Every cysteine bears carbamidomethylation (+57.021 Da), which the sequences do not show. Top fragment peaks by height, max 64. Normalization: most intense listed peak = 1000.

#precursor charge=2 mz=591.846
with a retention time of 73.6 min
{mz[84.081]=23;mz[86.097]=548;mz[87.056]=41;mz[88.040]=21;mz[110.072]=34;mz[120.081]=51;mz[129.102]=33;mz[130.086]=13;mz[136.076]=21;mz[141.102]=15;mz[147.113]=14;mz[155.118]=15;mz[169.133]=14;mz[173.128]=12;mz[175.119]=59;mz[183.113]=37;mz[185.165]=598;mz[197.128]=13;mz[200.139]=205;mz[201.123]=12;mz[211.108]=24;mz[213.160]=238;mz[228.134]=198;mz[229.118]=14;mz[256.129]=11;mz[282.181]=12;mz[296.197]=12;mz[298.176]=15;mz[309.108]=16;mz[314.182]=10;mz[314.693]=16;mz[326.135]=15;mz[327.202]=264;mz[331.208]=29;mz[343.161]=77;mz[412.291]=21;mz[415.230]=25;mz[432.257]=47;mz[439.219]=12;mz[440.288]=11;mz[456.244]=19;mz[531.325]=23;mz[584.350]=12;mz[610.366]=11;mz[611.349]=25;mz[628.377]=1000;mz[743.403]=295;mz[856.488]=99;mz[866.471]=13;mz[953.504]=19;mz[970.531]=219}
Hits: {"VINIDPVTGVR": "confident"}
Chemical formula: C52H91N15O16; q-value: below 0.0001; Taxon: Dicentrarchus labrax; Neutral mass: 1181.677 Da; Residues whose order the peaks leave open: V1-I2, G9-V10
Fragment matches: 175.119 = y1; 331.208 = y3; 432.257 = y4; 531.325 = y5; 628.377 = y6; 314.693 = y6^2; 743.403 = y7; 856.488 = y8; 970.531 = y9; 213.160 = b2; 327.202 = b3; 440.288 = b4; 314.182 = y3-NH3; 415.230 = y4-NH3; 610.366 = y6-H2O; 611.349 = y6-NH3; 953.504 = y9-NH3; 185.165 = a2; 412.291 = a4; 169.133 = int PV-CO; 173.128 = int VT-CO; 183.113 = int VT-H2O; 197.128 = int PV; 200.139 = int IN-CO; 201.123 = int VT; 228.134 = int IN; 229.118 = int ID; 298.176 = int PVT; 343.161 = int NID; 456.244 = int INID; 86.097 = immonium L/I; 87.056 = immonium N; 88.040 = immonium D

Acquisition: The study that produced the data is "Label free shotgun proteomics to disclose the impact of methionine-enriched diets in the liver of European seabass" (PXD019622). The sample under study is from Dicentrarchus labrax. European seabass juveniles were fed plant-based diets with four dietary methionine levels (0.77%, 1%, 1.36% and 1.66% w/w; 1% is the reference diet) for 85 days in triplicate tanks. Liver proteomes of three fish per tank (nine per diet) were compared by label-free shotgun proteomics to assess the hepatic response to methionine supplementation. Sample details: material: liver; time: 85 days of feeding. The digest was prepared with trypsin. Acquisition was done on Q Exactive.